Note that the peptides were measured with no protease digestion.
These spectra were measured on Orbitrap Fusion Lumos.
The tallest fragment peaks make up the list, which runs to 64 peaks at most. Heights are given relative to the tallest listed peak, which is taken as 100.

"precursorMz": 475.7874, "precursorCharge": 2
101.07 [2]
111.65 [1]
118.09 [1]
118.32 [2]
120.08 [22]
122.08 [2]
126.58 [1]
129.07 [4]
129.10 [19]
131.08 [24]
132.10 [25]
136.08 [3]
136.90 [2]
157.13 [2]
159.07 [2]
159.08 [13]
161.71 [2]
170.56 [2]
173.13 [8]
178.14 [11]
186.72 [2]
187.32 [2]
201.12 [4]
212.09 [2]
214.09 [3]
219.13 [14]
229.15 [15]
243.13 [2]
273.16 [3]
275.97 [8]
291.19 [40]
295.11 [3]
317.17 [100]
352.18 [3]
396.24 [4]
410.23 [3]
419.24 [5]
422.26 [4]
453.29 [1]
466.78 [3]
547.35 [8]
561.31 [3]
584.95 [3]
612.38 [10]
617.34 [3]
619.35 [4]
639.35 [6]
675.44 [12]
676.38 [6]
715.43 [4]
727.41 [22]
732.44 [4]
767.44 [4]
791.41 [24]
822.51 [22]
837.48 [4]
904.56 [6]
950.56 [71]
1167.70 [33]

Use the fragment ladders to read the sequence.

Precursor m/z 475.7874, charge 2+, neutral mass 949.560 Da.

The y ladder begins at 19.018 (water plus a proton) and is read from the C-terminus:
y1 132.10: +113.08 = L/I
y2 219.13: +87.03 = S
y4 419.24: +200.11 = perhaps L/I + S, or T + V (order unknown)
y5 547.35: +128.11 = K
y6 675.44: +128.09 = K
y7 822.51: +147.07 = F
Gap from the last y ion to MH+: 128.06 = perhaps Q, or A + G (order unknown)

b series | from N-terminus | start H+ (1.007):
b? 129.07: +128.06 = perhaps Q, or A + G (order unknown)
b? 619.35: +490.28 = residues left unassigned
b? 732.44: +113.09 = L/I
Remainder from the last b ion to MH+ minus water: 200.12 = perhaps L/I + S, or T + V (order unknown)

The complement of y 419.24 lies 87.02 from b 619.35: S

Together the steps give <128.06>FKKSLSL, with each open stretch written as its mass. L stands for leucine or isoleucine, which have the same mass.

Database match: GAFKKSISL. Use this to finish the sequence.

128.06 Da is GA, whose residues add up to 128.059.
Calculated mass 949.560 Da; observed 949.560 Da.

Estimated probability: 99%
Peak labels: {"101.07": "a2", "120.08": "immonium F", "129.07": "b2", "132.10": "y1", "201.12": "y2-H2O", "219.13": "y2", "419.24": "y4", "466.78": "precursor-H2O(2+)", "547.35": "y5", "619.35": "b6", "675.44": "y6", "732.44": "b7", "822.51": "y7", "950.56": "precursor"}